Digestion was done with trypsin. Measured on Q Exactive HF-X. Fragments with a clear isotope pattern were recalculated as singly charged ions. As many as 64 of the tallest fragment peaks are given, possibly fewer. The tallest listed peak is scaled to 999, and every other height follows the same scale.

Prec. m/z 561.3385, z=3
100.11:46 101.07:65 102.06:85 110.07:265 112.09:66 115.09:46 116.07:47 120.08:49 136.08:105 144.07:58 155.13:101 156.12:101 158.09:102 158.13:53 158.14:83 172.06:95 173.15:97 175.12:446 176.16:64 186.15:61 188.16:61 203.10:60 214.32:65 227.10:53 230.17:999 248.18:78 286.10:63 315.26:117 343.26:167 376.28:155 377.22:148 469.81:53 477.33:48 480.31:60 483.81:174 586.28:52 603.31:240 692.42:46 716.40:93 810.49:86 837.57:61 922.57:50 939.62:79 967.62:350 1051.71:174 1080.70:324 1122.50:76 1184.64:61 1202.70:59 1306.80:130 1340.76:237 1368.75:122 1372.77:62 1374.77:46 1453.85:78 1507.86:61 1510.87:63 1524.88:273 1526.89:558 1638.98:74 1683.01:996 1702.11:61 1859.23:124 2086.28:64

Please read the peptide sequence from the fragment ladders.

Precursor record: m/z 561.3385 | charge 3+ | neutral mass 1680.994 Da.

y series | from C-terminus | start H2O + H+ (19.018):
y1 175.12: +156.10 = R
y3 377.22: +202.10 = a gap consistent with T + T
y5 603.31: +226.09 = tentatively E + P, order unknown
y6 716.40: +113.09 = L/I
y8 1202.70: +486.30 = tentatively E + K(+229.16), order unknown
What is left from the last y ion to MH+: 479.30 = tentatively H + L/I, after taking off the terminal +229.16, order unknown

The b series is read from the N-terminus and starts from a proton (1.007):
b1 343.26: +342.25 = L/I with the terminal +229.16
b2 480.31: +137.05 = H
b3 837.57: +357.26 = K(+229.16)

Joining the ladders at b 837.57 and y 716.40: 129.04 = E

Reading, N- to C-terminus: (+229.16)-LHK(+229.16)EL<gap 226.09><gap 202.10>R (unresolved stretches are given as masses). L stands for leucine or isoleucine, which have the same mass.

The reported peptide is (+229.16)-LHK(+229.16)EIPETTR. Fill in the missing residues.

226.09 = PE (calculated 226.095)
202.10 = TT (calculated 202.095)
Its calculated mass is 1680.993 Da, and the precursor gives 1680.994.

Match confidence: confident, 99%
Peak labels: 175.12 [y1 +R] | 377.22 [y3 +TT] | 603.31 [y5 +PE] | 716.40 [y6 +I] | 1202.70 [y8 +K(+229.16)E] | 343.26 [b1 +(+229.16)-L] | 480.31 [b2 +H] | 837.57 [b3 +K(+229.16)] | 483.81 [b4++ +E] | 158.09 [y1-NH3] | 586.28 [y5-NH3] | 315.26 [a1] | 102.06 [imm E] | 110.07 [imm H] | 112.09 [imm R-NH3] | 230.17 [intact tag]